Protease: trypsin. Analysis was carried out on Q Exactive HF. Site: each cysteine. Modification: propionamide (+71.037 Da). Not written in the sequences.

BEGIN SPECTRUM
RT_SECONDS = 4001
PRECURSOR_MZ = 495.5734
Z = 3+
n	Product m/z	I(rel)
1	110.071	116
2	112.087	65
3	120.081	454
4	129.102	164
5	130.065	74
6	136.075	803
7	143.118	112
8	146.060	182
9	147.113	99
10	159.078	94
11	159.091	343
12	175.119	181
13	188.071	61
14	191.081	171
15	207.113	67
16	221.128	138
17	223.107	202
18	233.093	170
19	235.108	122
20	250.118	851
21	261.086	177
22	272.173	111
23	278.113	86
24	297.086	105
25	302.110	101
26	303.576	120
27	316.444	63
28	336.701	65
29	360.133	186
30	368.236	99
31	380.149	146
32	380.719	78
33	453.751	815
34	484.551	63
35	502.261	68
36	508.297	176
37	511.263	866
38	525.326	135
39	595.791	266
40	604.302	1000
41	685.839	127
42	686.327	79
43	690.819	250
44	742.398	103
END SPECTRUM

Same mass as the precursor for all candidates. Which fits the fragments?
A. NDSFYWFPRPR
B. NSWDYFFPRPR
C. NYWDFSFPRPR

It is C, NYWDFSFPRPR. Matching b and y ions: 6 for A, 5 for B and 9 for C.

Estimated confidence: 99%
Assigned peaks: 175.119 y1, 272.173 y2, 525.326 y4, 336.701 y5 2+, 453.751 y7 2+, 511.263 y8 2+, 604.302 y9 2+, 685.839 y10 2+, 278.113 b2, 508.297 y4-NH3, 742.398 y6-NH3, 502.261 y8-H2O 2+, 595.791 y9-NH3 2+, 261.086 b2-NH3, 250.118 a2, 207.113 internal FS-CO, 235.108 internal FS, 112.087 R-NH3 immonium, 120.081 F immonium, 136.075 Y immonium, 159.091 W immonium